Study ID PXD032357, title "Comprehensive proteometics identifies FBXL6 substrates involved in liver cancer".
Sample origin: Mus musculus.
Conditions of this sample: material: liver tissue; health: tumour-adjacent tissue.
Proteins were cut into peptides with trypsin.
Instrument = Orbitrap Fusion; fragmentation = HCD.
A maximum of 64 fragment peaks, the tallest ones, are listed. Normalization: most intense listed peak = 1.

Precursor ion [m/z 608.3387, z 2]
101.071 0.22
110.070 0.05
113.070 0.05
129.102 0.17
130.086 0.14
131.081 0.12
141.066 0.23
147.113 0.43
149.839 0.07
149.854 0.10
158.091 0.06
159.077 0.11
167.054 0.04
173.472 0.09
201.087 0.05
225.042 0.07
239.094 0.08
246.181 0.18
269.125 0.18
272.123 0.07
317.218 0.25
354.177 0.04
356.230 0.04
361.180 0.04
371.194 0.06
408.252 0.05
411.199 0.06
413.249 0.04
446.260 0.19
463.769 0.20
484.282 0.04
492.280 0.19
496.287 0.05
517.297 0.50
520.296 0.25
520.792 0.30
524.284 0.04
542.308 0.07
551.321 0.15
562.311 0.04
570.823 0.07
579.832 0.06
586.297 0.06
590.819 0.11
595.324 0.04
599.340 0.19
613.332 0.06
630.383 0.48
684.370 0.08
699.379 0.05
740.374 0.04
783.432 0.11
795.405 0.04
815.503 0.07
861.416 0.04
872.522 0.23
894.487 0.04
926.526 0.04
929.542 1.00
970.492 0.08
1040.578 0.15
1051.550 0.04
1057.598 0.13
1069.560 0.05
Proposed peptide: GTQGK(gg)IAEAVK, probability 99%
Mods: a diglycine remnant of ubiquitin on K5
Theoretical neutral mass: 1214.6619 Da
Mass error: +0.8 ppm
Matched intensity: 73%
Cleavages seen: 10 of 10
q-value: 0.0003
Stretches of unproven order: none
Fragment annotation:
  147.11 y(1)
  246.18 y(2)
  317.22 y(3)
  446.26 y(4)
  517.30 y(5)
  630.38 y(6)
  872.52 y(7)
  929.54 y(8)
  1057.60 y(9)
  579.83 y(10)++
  159.08 b(2)
  586.30 b(5)
  699.38 b(6)
  970.49 b(9)
  1069.56 b(10)
  129.10 y(1)-H2O
  130.09 y(1)-NH3
  1040.58 y(9)-NH3
  520.30 y(9)-H2O++
  520.79 y(9)-NH3++
  570.82 y(10)-H2O++
  141.07 b(2)-H2O
  269.13 b(3)-H2O
  1051.55 b(10)-H2O
  131.08 a(2)
  599.34 p-H2O++
  201.09 int. AE
  272.12 int. AEA
  356.23 int. K(gg)I
  371.19 int. AEAV
  413.25 int. GK(gg)I
  101.07 Q immonium